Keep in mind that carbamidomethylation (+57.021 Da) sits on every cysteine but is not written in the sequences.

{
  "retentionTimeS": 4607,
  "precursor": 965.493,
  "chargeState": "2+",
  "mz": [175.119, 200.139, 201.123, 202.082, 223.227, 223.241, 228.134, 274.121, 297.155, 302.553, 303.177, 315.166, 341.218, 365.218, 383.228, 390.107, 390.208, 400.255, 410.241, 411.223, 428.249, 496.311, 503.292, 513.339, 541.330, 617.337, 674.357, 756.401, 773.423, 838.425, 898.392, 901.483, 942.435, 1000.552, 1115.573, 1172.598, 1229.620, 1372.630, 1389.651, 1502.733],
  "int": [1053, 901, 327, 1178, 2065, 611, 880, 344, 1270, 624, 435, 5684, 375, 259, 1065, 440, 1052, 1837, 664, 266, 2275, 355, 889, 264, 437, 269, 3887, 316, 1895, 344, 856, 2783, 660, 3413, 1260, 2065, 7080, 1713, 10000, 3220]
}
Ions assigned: 175.119 [y1]; 200.139 [int. NL-CO]; 201.123 [b2]; 202.082 [int. SN]; 228.134 [int. NL]; 274.121 [int. LC]; 297.155 [b3-H2O]; 303.177 [y3]; 315.166 [b3]; 341.218 [int. NLL]; 390.107 [int. CGGD]; 390.208 [y4]; 400.255 [a4]; 410.241 [b4-H2O]; 411.223 [b4-NH3]; 428.249 [b4]; 503.292 [y5]; 513.339 [a5]; 541.330 [b5]; 617.337 [y6]; 674.357 [y7]; 756.401 [y8-NH3]; 773.423 [y8]; 901.483 [y9]; 1000.552 [y10]; 1115.573 [y11]; 1172.598 [y12]; 1229.620 [y13]; 1372.630 [y14-NH3]; 1389.651 [y14]; 1502.733 [y15]
Hits:
- ISNLLCGGDVQVGNLSGAR (confidence 99%)
Modifications: only the fixed ones; Elemental formula: C79H136N26O28S; Monoisotopic mass: 1928.9738 Da; Bonds covered: 16 of 18; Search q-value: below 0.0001; Protein match: Malonate--CoA ligase (KK1_000358, A0A151SHA8); Position in protein: 105-123; Taxon: Cajanus cajan; Residues whose order the peaks leave open: I1-S2, G17-A18

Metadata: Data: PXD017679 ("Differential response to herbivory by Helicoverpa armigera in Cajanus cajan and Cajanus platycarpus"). Derived from Cajanus cajan. Protease for the digest: trypsin. The mass spectrometer used for acquisition was Q Exactive HF.